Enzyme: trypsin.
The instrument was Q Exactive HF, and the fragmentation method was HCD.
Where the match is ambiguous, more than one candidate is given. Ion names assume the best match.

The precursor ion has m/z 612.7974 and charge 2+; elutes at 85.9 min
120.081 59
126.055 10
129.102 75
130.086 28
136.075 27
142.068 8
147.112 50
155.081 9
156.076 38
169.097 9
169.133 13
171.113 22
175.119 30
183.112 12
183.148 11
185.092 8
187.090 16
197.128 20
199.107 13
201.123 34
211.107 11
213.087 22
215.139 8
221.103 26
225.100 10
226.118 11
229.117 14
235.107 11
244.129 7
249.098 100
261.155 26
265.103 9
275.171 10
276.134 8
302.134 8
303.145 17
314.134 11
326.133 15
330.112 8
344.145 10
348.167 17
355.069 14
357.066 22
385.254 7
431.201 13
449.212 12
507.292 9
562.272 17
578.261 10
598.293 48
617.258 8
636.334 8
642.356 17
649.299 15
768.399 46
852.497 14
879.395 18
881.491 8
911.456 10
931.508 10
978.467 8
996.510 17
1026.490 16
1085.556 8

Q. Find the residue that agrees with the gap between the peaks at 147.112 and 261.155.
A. Observed 114.043, residue mass 114.043, matched to asparagine (N).

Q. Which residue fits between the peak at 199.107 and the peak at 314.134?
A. Difference 115.027, in line with aspartate (D) (residue mass 115.027).

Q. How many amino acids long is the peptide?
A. The peptide has 10 residues.

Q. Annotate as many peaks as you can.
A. y(1)+ +K (147.112), y(2)+ +N (261.155), y(4)+ +FV (507.292), y(5)+ +E (636.334), y(7)+ +FQ (911.456), y(8)+ +D (1026.490), y(9)++ +P (562.272), b(2)+ +TP (199.107), b(3)+ +D (314.134), y(1)-H2O+ (129.102), y(1)-NH3+ (130.086), y(2)-NH3+ (244.129), a(2)+ (171.113), internal PDFQE (617.258), immonium F (120.081)

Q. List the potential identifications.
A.
1. TPDFQEFVNK [99%]

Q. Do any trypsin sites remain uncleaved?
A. The peptide contains none.